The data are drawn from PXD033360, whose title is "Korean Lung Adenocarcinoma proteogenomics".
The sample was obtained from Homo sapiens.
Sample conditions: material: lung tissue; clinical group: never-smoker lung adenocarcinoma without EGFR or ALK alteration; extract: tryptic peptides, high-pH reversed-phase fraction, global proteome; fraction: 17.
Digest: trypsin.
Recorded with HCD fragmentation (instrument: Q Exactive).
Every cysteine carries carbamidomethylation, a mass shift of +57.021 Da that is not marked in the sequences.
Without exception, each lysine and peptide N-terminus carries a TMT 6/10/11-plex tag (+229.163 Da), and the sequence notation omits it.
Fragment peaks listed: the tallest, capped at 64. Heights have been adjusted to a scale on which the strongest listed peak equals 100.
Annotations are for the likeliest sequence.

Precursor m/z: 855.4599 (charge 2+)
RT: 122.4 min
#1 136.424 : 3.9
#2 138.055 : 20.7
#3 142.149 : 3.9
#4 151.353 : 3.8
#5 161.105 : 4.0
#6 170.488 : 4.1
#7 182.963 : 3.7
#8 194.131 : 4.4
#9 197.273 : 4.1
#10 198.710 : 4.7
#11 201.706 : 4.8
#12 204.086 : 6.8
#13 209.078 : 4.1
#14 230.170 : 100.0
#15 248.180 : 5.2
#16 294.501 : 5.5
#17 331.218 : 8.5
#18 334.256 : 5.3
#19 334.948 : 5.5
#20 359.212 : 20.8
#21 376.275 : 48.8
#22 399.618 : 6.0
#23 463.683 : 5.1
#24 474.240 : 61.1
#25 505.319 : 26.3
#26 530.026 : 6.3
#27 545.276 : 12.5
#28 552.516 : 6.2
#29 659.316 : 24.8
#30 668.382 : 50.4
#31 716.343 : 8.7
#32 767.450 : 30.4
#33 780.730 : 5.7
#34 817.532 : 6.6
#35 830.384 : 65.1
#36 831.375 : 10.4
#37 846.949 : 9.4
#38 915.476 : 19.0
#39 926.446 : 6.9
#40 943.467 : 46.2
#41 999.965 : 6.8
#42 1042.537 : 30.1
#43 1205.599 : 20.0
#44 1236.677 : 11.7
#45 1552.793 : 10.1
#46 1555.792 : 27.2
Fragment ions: 230.170 = cleaved tag, 830.384 = b_6, 474.240 = b_2, 668.382 = y_3, 376.275 = y_1, 943.467 = b_7, 767.450 = y_4, 1042.537 = b_8, 505.319 = y_2, 659.316 = b_4, 359.212 = b_1, 1205.599 = b_9, 915.476 = a_7, 545.276 = b_3, 1236.677 = y_9, 846.949 = precursor-NH3++, 716.343 = b_5, 331.218 = a_1, 926.446 = b_7-NH3
Top candidate: EDANGNIVYEK (99%)
Calculated mass: 1708.9038 Da
Precursor error: +0.9 ppm
Intensity explained: 76%
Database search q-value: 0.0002
Measured neutral mass: 1708.905 Da